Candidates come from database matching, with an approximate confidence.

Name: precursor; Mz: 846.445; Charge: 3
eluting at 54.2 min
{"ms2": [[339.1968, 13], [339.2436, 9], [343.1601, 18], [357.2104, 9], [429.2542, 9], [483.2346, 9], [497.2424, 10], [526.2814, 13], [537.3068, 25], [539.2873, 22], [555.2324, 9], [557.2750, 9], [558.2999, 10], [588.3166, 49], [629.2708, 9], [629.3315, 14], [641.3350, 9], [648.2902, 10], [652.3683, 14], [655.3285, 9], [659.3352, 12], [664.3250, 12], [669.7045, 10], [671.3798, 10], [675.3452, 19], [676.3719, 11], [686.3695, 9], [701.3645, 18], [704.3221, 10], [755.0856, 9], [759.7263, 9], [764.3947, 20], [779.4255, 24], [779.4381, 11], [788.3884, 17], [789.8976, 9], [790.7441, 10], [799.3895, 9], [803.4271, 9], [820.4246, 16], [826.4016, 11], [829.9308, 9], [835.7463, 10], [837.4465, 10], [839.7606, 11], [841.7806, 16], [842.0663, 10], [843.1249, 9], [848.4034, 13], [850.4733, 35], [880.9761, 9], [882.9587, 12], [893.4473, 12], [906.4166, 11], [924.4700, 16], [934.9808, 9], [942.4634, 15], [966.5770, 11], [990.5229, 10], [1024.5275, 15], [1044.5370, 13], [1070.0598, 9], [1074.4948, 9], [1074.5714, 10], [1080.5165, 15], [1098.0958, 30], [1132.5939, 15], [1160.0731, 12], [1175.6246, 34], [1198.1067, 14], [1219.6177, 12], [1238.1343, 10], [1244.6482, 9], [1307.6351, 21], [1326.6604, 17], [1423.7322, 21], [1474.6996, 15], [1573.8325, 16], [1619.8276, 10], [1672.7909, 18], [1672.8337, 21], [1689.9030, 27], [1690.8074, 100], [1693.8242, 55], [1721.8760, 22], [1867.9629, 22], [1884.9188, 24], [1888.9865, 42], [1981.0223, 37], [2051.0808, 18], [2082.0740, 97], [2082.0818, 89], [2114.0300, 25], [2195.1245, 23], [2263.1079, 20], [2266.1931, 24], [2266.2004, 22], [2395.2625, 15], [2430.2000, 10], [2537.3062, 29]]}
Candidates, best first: {"AAEALTLFEKNSSPDLAIEYLNK": "very strong, 99%"}
Calculated monoisotopic mass: 2536.3061 Da
Explained intensity: 32%
Backbone bonds with an ion: 12 of 22
Neutral mass: 2536.313 Da
Residues the ladder does not order: F8-K10, P14-L16, I18-E19, Y20-K23
Annotation: {"b(4)": 343.16, "y(3)-NH3": 357.21, "y(4)": 537.31, "b(6)-H2O": 539.29, "y(10)^2+": 588.32, "b(12)-H2O^2+": 629.33, "b(7)-H2O": 652.37, "y(12)^2+": 675.35, "y(6)": 779.43, "y(7)": 850.47, "b(10)": 1074.57, "y(19)^2+": 1098.10, "y(10)": 1175.62, "y(21)^2+": 1198.11, "y(11)-H2O": 1244.65, "y(14)-H2O": 1573.83, "y(16)": 1867.96, "y(17)": 1981.02, "y(18)": 2082.07, "y(19)": 2195.12, "y(20)": 2266.19, "y(21)": 2395.26, "precursor": 2537.31}

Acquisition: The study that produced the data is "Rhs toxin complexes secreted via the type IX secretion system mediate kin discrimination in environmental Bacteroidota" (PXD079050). The sample under study is from Chryseobacterium nematophagum. The sample: material: culture supernatant (secreted proteins); time: overnight culture; extract: TCA precipitation. Digest: trypsin. The experiment used timsTOF HT as its mass spectrometer.